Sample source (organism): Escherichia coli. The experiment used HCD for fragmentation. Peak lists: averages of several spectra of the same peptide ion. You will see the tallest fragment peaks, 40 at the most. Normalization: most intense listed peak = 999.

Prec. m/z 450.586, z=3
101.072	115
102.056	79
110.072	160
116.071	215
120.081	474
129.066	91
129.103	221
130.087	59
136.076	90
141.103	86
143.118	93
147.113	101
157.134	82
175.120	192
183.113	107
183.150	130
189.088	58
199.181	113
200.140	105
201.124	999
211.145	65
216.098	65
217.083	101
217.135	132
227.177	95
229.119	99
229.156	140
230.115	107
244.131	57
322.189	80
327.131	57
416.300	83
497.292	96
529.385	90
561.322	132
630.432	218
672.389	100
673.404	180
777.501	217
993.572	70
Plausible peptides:
* DLGASEFTILRK: confident, 99%
PTMs: none
Formula: C60H100N16O19
Matched intensity: 64%
Source protein: Spermidine/putrescine transport system permease protein PotC (potC, P0AFK6)
Position in protein: 164-175
Species: Escherichia coli
Order not fixed by the main ion series: D1-L2, G3-A4, S5-E6, L10-R11
Interpreted peaks:
101.072	115 = int. GA-CO
102.056	79 = imm(E)
110.072	160 = ?
116.071	215 = ?
120.081	474 = imm(F)
129.066	91 = int. GA
129.103	221 = y1-H2O
130.087	59 = y1-NH3
136.076	90 = ?
141.103	86 = ?
143.118	93 = ?
147.113	101 = y1
157.134	82 = ?
175.120	192 = ?
183.113	107 = ?
183.150	130 = ?
189.088	58 = int. SE-CO
199.181	113 = int. IL-CO
200.140	105 = y3-NH3++
201.124	999 = a2
211.145	65 = ?
216.098	65 = int. GAS
217.083	101 = int. SE
217.135	132 = ?
227.177	95 = int. IL
229.119	99 = b2
229.156	140 = ?
230.115	107 = ?
244.131	57 = ?
322.189	80 = ?
327.131	57 = ?
416.300	83 = y3
497.292	96 = y8++
529.385	90 = y4
561.322	132 = y10++
630.432	218 = y5
672.389	100 = ?
673.404	180 = ?
777.501	217 = y6
993.572	70 = y8